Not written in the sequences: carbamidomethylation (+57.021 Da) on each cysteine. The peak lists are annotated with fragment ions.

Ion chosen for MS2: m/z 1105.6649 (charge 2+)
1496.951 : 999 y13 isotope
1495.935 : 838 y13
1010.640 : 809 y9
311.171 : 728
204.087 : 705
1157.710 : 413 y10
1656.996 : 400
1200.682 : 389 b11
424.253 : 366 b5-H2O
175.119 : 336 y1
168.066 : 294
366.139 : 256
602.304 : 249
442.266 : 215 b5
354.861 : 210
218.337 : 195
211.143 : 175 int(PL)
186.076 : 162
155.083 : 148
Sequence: GLISALCPLKFPTLQVLALR (90%)
Chemical formula: C103H176N26O25S; Mass error: +6.0 ppm; Bond coverage: 5 of 19; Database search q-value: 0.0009; From protein: Monocyte differentiation antigen CD14 (Cd14, P10810); Location: 207-226; Measured neutral mass: 2209.315 Da; Stretches of unproven order: G1-A5, L6-C7, P8-K10, P12-L19

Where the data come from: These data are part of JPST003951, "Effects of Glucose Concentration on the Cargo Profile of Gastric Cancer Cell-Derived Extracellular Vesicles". The sample comes from Mus musculus. Experimental condition: strain: GAN-KP gastric cancer cells; material: extracellular vesicles from conditioned medium. The protease used was trypsin. Mass spectrometer used: Q Exactive.